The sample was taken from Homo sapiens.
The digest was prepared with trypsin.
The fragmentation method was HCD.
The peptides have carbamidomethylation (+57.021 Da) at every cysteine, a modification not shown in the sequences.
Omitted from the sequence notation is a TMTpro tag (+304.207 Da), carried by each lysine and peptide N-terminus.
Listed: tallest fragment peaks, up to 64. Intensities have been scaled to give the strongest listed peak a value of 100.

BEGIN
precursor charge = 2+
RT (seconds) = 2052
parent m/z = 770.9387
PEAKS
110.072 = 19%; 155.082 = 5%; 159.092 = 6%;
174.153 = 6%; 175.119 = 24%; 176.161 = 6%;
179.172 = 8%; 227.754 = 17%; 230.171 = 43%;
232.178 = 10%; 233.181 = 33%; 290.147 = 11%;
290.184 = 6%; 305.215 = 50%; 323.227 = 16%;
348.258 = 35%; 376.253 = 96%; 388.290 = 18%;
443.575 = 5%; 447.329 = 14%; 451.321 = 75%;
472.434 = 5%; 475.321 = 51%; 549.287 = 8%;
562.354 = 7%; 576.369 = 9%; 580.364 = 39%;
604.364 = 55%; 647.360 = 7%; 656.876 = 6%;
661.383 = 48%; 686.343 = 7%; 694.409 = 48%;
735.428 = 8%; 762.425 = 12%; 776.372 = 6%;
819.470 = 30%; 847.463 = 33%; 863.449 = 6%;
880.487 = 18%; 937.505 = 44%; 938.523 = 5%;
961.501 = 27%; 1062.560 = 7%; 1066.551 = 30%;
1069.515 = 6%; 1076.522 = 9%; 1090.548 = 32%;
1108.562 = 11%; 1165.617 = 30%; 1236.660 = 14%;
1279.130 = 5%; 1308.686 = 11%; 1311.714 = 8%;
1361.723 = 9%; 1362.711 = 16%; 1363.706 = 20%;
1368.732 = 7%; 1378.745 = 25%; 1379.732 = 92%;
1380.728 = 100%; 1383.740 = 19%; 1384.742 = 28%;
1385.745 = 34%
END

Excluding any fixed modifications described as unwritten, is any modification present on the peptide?
No.

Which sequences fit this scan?
AVEGWNEK
Assignment confidence: almost certain

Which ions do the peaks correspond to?
imm(W) = 159.09, intact tag = 305.22, a1 = 348.26, b1 = 376.25, a2 = 447.33, y1 = 451.32, b2 = 475.32, y2-H2O = 562.35, a3 = 576.37, y2 = 580.36, b3 = 604.36, b4 = 661.38, y3 = 694.41, prec-NH3^2+ = 762.43, a5 = 819.47, b5 = 847.46, y4-NH3 = 863.45, y4 = 880.49, y5 = 937.51, b6 = 961.50, a7 = 1062.56, y6 = 1066.55, b7 = 1090.55, y7 = 1165.62

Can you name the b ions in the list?
b1, b2, b3, b4, b5, b6 and b7.

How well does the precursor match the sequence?
Calculated m/z: 770.9344; error: +5.6 ppm.

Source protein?
UV-stimulated scaffold protein A (UVSSA, Q2YD98), residues 116 to 123.

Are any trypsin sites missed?
No, none.